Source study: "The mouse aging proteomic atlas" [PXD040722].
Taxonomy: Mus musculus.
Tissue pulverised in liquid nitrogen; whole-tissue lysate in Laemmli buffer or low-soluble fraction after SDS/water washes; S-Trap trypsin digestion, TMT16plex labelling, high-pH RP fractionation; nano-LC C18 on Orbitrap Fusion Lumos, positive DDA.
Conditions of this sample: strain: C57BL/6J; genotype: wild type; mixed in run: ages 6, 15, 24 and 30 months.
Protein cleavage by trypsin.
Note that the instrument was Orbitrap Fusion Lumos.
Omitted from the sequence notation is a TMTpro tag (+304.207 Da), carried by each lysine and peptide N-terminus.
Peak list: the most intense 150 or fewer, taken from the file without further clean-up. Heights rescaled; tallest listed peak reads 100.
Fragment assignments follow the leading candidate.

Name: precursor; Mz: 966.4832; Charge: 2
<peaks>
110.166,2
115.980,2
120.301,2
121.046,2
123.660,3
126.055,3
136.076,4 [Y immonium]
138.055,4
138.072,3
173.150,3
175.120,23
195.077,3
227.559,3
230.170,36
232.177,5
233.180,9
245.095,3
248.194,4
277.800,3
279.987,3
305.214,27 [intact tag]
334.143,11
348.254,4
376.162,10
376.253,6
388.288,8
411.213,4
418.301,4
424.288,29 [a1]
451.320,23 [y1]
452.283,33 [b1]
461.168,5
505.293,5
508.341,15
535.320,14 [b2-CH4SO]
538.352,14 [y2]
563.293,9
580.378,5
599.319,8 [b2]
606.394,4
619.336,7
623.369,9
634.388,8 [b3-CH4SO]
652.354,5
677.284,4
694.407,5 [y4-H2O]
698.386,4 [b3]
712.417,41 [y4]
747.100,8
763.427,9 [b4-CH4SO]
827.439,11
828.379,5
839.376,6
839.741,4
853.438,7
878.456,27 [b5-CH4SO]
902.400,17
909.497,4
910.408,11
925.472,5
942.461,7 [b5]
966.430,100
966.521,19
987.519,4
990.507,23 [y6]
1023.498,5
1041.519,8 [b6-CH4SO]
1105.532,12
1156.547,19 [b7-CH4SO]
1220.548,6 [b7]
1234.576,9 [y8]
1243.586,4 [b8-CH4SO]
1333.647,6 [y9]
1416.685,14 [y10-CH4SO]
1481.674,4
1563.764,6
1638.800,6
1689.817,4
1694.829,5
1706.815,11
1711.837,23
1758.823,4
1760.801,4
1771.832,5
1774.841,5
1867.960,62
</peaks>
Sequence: FM[Oxidation]VEDYDSSSK [0.99]
Modified residues: oxidation on M2 | Calculated mass: 1930.9479 Da | Matched intensity: 37% | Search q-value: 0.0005 | From protein: 1-phosphatidylinositol 4,5-bisphosphate phosphodiesterase delta-1 (Plcd1, Q8R3B1) | Taxon: Mus musculus | Precursor neutral mass: 1930.952 Da | Residues the ladder does not order: E4-D5, Y6-D7